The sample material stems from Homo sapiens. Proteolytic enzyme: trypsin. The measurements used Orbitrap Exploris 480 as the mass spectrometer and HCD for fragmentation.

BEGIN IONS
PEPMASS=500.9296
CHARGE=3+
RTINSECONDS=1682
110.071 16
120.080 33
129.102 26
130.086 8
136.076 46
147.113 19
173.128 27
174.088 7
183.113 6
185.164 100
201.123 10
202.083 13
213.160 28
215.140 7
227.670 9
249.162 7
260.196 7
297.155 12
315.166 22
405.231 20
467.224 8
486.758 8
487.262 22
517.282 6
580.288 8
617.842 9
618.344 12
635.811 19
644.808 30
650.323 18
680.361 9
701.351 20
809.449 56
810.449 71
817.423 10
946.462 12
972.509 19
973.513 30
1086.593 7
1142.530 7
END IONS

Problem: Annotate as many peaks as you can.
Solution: 147.113 = y(1)+ | 260.196 = y(2)+ | 680.361 = y(5)+ | 817.423 = y(6)+ | 946.462 = y(7)+ | 580.288 = y(9)++ | 644.808 = y(10)++ | 701.351 = y(11)++ | 213.160 = b(2)+ | 129.102 = y(1)-H2O+ | 130.086 = y(1)-NH3+ | 1142.530 = y(9)-NH3+ | 635.811 = y(10)-H2O++ | 185.164 = a(2)+ | 110.071 = imm(H) | 136.076 = imm(Y)

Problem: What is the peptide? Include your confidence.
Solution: VLENVEHYQELK (very high, 99%)